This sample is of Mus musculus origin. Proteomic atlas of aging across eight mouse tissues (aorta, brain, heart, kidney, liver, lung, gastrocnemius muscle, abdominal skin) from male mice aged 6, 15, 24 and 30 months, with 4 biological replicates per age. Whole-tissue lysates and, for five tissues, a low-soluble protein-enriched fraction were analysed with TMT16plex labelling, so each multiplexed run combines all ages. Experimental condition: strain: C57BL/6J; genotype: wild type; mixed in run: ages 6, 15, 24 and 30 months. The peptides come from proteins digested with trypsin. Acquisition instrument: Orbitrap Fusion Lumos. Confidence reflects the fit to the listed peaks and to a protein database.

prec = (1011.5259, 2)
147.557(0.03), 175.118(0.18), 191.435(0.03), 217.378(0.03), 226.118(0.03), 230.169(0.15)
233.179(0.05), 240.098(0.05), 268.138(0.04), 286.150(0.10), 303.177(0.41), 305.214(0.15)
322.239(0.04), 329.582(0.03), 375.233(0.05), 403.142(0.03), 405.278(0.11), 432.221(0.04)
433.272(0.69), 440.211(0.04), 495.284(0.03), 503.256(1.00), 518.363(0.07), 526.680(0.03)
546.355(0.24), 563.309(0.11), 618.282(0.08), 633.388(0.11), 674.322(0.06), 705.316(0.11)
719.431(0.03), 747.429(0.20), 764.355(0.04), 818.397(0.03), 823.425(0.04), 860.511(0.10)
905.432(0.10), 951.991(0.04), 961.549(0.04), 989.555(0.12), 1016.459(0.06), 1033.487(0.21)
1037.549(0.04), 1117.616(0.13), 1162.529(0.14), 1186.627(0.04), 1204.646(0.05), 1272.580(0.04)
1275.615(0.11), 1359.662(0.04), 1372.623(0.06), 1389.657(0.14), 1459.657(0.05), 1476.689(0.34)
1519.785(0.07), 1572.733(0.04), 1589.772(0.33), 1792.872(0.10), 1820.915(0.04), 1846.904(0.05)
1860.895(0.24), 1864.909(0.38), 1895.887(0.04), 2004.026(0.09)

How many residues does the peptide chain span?
15 residues.

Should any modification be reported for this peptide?
Yes. To be listed: a TMTpro tag on the N-terminus and deamidation on Q6.

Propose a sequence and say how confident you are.
(+304.21)-QISNLQ(+0.98)QSISDAEQR, 99%

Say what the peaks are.
ion	m/z
y1	175.118
y2	303.177
y3	432.221
y4	503.256
y5	618.282
y6	705.316
y7	818.397
y8	905.432
y9	1033.487
y10	1162.529
y11	1275.615
y12	1389.657
y13	1476.689
y14	1589.772
b1	433.272
b2	546.355
b3	633.388
b4	747.429
b5	860.511
b6	989.555
b7	1117.616
b8	1204.646
b11	1519.785
y2-NH3	286.150
y9-NH3	1016.459
y12-NH3	1372.623
y13-NH3	1459.657
y14-NH3	1572.733
b8-H2O	1186.627
a1	405.278
a2	518.363
a4	719.431
internal SDAE	403.142
whole tag	305.214